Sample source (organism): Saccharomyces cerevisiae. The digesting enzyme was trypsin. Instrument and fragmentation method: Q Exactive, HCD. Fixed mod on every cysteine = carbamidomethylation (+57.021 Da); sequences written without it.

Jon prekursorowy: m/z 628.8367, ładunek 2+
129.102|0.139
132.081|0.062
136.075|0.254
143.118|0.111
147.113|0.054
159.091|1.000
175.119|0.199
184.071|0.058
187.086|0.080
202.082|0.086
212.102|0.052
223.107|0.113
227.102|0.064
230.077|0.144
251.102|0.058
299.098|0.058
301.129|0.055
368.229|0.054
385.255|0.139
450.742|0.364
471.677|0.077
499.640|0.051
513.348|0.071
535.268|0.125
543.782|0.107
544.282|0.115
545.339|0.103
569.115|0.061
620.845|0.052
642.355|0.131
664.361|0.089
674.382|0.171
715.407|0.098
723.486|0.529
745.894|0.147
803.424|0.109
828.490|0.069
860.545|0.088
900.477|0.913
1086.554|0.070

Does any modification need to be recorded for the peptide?
No.

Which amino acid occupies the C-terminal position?
R = arginine.

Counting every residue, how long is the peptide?
Number of residues: 10.

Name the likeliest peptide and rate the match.
GIWPEEIKER (99%)

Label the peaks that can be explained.
143.118 → a2
159.091 → W immonium
175.119 → y1
227.102 → internal PE
450.742 → y7++
535.268 → y8-NH3++
543.782 → y8++
544.282 → y8++ 13C
545.339 → y4
674.382 → y5
803.424 → y6
900.477 → y7
1086.554 → y8